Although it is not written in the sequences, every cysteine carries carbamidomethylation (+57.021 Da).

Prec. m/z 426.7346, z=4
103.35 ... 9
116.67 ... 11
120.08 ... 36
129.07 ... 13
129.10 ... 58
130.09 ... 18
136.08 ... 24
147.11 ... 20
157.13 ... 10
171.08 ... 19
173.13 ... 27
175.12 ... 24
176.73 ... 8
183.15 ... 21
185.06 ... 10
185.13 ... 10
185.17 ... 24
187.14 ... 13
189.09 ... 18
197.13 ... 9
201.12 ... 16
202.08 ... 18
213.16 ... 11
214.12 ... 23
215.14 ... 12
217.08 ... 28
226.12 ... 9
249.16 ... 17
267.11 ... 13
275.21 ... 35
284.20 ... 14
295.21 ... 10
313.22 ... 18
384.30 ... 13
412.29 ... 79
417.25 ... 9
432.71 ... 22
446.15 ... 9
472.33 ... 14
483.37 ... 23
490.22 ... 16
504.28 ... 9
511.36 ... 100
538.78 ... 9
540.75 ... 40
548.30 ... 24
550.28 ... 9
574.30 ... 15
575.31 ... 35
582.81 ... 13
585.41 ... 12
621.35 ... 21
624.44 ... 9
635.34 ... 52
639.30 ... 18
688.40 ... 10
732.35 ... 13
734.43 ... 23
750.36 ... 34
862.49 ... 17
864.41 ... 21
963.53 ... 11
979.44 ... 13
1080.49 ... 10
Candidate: KALVVITDNN(deam)SGTDKK
Reliability: highly likely
Other contenders: KALVVITDN(deam)NSGTDKK (less likely)
These differ only in where the modification sits.
PTMs: deamidation on N10; Molecular formula: C72H126N20O27; Theoretical neutral mass: 1702.9101 Da; Mass error: -0.5 ppm; Share of listed intensity explained: 60%; Backbone bonds with an ion: 11 of 15; From protein: Hemicentin-like protein (g11674, M1HHN9); Protein's organism: Stylophora pistillata; Precursor neutral mass: 1702.909 Da; Order not fixed by the main ion series: K1-L3, G12-D14
Ions assigned (best match):
511.36	b5
412.29	b4
129.10	y1-H2O
635.34	y6
540.75	y10 2+
275.21	y2
750.36	y7
217.08	internal TD
185.17	internal LV-CO
548.30	y5
483.37	a5
432.71	y8 2+
864.41	y8
147.11	y1
313.22	b3
189.09	internal TD-CO
130.09	y1-NH3
490.22	y9 2+
284.20	internal ALV
732.35	y7-H2O
979.44	y9
384.30	a4
187.14	internal IT-CO
215.14	internal IT
213.16	internal LV
185.13	internal AL
157.13	internal AL-CO
1080.49	y10
295.21	b3-H2O
197.13	internal IT-H2O
624.44	b6
446.15	internal TDNN(deam)

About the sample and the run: The biological material was derived from Stylophora pistillata. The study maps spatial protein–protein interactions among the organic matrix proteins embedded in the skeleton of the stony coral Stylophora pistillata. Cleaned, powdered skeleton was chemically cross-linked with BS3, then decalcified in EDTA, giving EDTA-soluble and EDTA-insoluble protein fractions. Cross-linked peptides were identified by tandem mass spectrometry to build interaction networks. Sample details: material: skeleton (cleaned skeletal powder); treatment: BS3 cross-linking; extract: EDTA-soluble skeletal organic matrix. Protease for the digest: trypsin. The measurements were made on Q Exactive HF.